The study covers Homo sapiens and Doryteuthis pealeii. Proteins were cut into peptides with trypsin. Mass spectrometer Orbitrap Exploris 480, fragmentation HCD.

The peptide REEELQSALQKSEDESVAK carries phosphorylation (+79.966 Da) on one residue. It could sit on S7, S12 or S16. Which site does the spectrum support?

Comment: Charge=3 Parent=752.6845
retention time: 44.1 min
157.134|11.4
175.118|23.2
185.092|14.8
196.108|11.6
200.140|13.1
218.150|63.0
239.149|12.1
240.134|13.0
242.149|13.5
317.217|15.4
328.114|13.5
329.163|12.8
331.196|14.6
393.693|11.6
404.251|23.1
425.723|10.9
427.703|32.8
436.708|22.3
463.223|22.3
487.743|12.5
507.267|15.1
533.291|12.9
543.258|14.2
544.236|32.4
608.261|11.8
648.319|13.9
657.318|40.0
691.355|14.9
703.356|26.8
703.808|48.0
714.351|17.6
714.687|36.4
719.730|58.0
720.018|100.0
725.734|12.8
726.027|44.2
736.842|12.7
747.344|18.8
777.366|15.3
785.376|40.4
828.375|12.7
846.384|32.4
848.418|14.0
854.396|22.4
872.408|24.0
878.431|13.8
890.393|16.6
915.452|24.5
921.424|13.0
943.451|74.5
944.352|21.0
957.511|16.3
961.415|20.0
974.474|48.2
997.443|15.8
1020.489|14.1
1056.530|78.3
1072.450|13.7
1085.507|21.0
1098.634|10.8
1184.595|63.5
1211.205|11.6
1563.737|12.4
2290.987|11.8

REEELQSALQKS[Phospho]EDESVAK, modified at S12. y4 at 404.251, y6 at 648.319 and y7 at 777.366 can be explained by S12 but not by S16. The assignment to S12 agrees with b8 at 943.451, b9 at 1056.530 and b10 at 1184.595, while the assignment to S7 does not.

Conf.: very high, 99%
Explained peaks:
200.140  y2-H2O
218.150  y2
242.149  int(LQ)
317.217  y3
329.163  b5++
404.251  y4
427.703  b7-H2O++
436.708  b7++
463.223  b8-H2O++
487.743  y9-H3PO4++
533.291  y5
544.236  b4
648.319  y6
657.318  b5
691.355  b12-H3PO4++
720.018  p-H3PO4+++
777.366  y7
785.376  b6
846.384  y8-H3PO4
854.396  b7-H2O
872.408  b7
915.452  a8
921.424  y16++
943.451  b8
944.352  y8
961.415  b16-H2O++
974.474  y9-H3PO4
1056.530  b9
1072.450  y9
1184.595  b10